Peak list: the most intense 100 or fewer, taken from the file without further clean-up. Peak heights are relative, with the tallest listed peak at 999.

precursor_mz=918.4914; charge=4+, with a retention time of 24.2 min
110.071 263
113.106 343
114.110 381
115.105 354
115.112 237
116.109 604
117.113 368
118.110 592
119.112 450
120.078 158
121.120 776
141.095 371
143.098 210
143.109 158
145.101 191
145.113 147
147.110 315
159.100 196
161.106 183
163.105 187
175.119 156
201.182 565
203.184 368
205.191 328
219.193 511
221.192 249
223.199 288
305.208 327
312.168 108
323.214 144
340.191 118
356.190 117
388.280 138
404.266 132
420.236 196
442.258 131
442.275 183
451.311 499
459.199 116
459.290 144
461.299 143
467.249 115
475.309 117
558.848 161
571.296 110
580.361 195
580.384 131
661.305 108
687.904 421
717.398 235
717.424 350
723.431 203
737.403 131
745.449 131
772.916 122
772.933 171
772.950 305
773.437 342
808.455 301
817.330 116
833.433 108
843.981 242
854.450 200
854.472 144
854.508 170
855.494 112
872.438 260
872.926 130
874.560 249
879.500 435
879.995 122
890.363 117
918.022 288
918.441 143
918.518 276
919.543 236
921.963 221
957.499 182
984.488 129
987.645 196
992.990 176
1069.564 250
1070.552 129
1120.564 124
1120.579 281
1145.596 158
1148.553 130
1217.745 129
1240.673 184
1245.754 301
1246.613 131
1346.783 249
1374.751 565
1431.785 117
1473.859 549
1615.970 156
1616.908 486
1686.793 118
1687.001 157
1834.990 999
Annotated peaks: 451.311: y1, 580.361: y2, 717.424: y3, 854.472: y4, 1120.579: y6, 872.438: y13(2+), 921.963: y14(2+), 957.499: y15(2+), 992.990: y16(2+), 442.275: b1, 874.560: b2, 987.645: b3, 558.848: b4(2+), 1245.754: b5, 687.904: b6(2+), 1473.859: b7, 772.950: b8(2+), 808.455: b9(2+), 843.981: b10(2+), 879.500: b11(2+), 984.488: y16-NH3(2+), 1217.745: a5, 110.071: Imm-H, 113.106: reporter, 114.110: reporter, 115.105: reporter, 115.112: reporter, 116.109: reporter, 117.113: reporter, 118.110: reporter, 119.112: reporter, 121.120: reporter, 879.995: b11(2+)+i
Top hit: [iTRAQ8plex]-HK[iTRAQ8plex]IEEEVAAAAAVGSGGFAFHEHHEK[iTRAQ8plex]
Confidence: near certain, 99%
Modified residues: an iTRAQ 8-plex tag on the N-terminus, an iTRAQ 8-plex tag on K2 and an iTRAQ 8-plex tag on K26
Chemical formula: C143[13C]21H252N45[15N]3O47
Matched intensity: 42%
Bond coverage: 18 of 25
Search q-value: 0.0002
Measured neutral mass: 3669.936 Da

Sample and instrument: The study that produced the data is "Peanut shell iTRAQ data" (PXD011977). Source species: Arachis hypogaea. Recorded for this sample: run type: fraction series; material: shell; extract: high-pH reversed-phase peptide fraction; itraq channels: mixed treatment conditions. The digesting enzyme was trypsin. Note that the instrument was TripleTOF 5600.